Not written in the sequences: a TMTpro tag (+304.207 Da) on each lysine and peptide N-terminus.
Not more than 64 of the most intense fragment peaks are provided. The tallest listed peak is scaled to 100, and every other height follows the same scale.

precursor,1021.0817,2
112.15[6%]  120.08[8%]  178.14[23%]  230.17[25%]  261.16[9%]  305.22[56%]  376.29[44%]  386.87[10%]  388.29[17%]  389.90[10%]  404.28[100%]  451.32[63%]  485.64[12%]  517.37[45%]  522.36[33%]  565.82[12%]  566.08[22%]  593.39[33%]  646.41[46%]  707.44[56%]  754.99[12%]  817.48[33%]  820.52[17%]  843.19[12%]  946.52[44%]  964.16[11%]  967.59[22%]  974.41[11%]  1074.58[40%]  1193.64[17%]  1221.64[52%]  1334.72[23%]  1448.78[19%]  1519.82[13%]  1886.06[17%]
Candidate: VLEGNEQFINAAK
Confidence: 99%
PTMs: only the fixed ones | Calculated monoisotopic mass: 2040.1501 Da | Precursor mass error: -0.6 ppm | Explained intensity: 77% | Backbone bonds with an ion: 11 of 12 | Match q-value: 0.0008 | Neutral mass: 2040.149 Da
Labelled peaks: y1 +K = 451.32; y2 +A = 522.36; y3 +A = 593.39; y4 +N = 707.44; y5 +I = 820.52; y6 +F = 967.59; b1 +V = 404.28; b2 +L = 517.37; b3 +E = 646.41; b5 +GN = 817.48; b6 +E = 946.52; b7 +Q = 1074.58; b8 +F = 1221.64; b9 +I = 1334.72; b10 +N = 1448.78; b11 +A = 1519.82; a1 = 376.29; F immonium = 120.08; intact tag = 305.22

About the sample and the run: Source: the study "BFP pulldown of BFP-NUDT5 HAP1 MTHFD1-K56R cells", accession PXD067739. Organism of origin: Homo sapiens. Sample details: strain: HAP1; material: cells; genotype: MTHFD1 K56R; extract: BFP pulldown. The sample was digested using trypsin. The peptide ions were fragmented by HCD; the mass spectrometer was Orbitrap Fusion Lumos.